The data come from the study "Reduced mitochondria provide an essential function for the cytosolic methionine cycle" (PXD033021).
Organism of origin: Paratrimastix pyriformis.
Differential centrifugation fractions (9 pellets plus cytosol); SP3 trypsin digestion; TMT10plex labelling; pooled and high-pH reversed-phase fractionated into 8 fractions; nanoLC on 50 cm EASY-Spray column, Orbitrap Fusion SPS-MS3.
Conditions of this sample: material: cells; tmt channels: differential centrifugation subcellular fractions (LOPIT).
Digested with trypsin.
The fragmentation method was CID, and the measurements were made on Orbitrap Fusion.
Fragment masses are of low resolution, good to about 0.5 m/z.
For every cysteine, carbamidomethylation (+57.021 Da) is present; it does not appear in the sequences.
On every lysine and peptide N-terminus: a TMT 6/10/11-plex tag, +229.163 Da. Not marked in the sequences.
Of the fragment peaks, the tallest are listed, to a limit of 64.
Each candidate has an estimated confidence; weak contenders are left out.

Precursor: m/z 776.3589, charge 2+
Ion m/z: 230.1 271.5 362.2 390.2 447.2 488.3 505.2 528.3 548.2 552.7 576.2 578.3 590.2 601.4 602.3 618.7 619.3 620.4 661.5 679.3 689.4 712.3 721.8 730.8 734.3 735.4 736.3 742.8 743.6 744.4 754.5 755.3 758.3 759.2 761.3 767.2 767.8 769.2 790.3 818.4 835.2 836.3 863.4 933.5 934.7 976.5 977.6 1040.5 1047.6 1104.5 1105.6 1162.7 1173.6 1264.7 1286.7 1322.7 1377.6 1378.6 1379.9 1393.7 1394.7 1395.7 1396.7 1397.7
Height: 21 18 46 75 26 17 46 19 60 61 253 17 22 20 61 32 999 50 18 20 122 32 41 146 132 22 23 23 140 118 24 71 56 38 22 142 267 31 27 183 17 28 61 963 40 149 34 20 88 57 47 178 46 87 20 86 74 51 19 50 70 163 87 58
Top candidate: CGEIEDNGCIR (near certain, 99%)
PTMs: only the fixed ones; Molecular formula: C58[13C]4H103N18[15N]O23S2; Theoretical neutral mass: 1550.7020 Da; Share of listed intensity explained: 67%; Source protein: Polymer-forming cytoskeletal family protein (PAPYR_5260, A0ABQ8UIC7); Position in protein: 76-86; Organism: Paratrimastix pyriformis; Precursor neutral mass: 1550.703 Da
Peak labels:
ion	m/z
y5	619.3
b6	933.5
b3	576.2
b5	818.4
y10	1162.7
y8	976.5
precursor-H2O(2+)	767.2
y6	734.3
b4	689.4
b7	1047.6
b9	1264.7
b1	390.2
b10	1377.6
y7	863.4
y5-NH3	602.3
a3	548.2
b8	1104.5
b10 isotope	1378.6
y5 isotope	620.4
y4	505.2
a1	362.2
b6 isotope	934.7
y8 isotope	977.6
b2	447.2
y6 isotope	735.4
y4-NH3	488.3